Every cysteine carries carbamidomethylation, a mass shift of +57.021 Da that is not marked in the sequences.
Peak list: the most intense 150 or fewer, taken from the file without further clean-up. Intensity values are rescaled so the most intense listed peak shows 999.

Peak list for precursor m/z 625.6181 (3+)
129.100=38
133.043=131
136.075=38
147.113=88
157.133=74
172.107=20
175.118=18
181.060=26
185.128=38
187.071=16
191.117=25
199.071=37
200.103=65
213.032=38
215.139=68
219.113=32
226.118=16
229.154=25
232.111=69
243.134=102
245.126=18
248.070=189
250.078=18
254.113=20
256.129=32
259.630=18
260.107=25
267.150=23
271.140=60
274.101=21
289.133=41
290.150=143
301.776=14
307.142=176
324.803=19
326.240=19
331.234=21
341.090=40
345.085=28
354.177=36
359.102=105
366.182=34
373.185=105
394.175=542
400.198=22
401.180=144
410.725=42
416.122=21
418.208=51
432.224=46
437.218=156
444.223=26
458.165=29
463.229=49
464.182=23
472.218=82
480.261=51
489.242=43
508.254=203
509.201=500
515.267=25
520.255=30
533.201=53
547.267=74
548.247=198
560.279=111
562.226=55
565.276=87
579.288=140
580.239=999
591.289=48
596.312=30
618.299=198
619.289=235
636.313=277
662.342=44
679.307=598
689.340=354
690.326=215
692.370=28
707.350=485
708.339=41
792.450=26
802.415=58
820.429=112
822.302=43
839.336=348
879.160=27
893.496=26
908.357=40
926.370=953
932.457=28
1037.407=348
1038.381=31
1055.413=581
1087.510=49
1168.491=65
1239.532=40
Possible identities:
  QAAFFAAIESCVADSCK: 0.99
Chemical formula: C80H123N21O27S2 | Monoisotopic mass: 1873.8339 Da | Precursor error: -0.7 ppm | Cleavages seen: 15 of 16 | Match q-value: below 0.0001 | Protein match: CFEM domain-containing protein (SMACR_05192, A0A8S8ZNW4) | Location: 62-78 | Organism: Sordaria macrospora | Residues whose order the peaks leave open: Q1-A2
Identified fragments: 133.043 -> immonium C(cam), 147.113 -> y1+, 157.133 -> internal AI-CO, 172.107 -> a2+, 185.128 -> internal AI, 187.071 -> internal AD, 191.117 -> internal AF-CO, 200.103 -> b2+, 215.139 -> internal IE-CO, 219.113 -> internal AF, 232.111 -> internal CV-CO, 243.134 -> internal IE, 248.070 -> internal SC, 254.113 -> b3-NH3+, 260.107 -> internal CV, 271.140 -> b3+, 274.101 -> internal ADS, 289.133 -> y2-H2O+, 290.150 -> internal AAF, 307.142 -> y2+, 366.182 -> internal AFF, 394.175 -> y3+, 400.198 -> b4-H2O+, 401.180 -> b4-NH3+, 418.208 -> b4+, 437.218 -> internal AAFF, 509.201 -> y4+, 547.267 -> b5-H2O+, 548.247 -> b5-NH3+, 562.226 -> y5-H2O+, 565.276 -> b5+, 580.239 -> y5+, 618.299 -> b6-H2O+, 619.289 -> b6-NH3+, 636.313 -> b6+, 679.307 -> y6+, 689.340 -> b7-H2O+, 690.326 -> b7-NH3+, 707.350 -> b7+, 820.429 -> b8+, 839.336 -> y7+, 908.357 -> y8-H2O+, 926.370 -> y8+, 932.457 -> b9-NH3+, 1037.407 -> y9-H2O+, 1038.381 -> y9-NH3+, 1055.413 -> y9+, 1168.491 -> y10+, 1239.532 -> y11+

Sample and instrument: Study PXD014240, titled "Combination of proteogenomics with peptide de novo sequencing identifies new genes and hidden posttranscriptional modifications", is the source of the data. Derived from Sordaria macrospora. The sample: strain: R19027 (wild type); genotype: wild type; genome: PRJNA391581; material: mycelium; time: 7 days; medium: BMM liquid medium; method: trypsin digestion, pH 8. Enzyme: trypsin.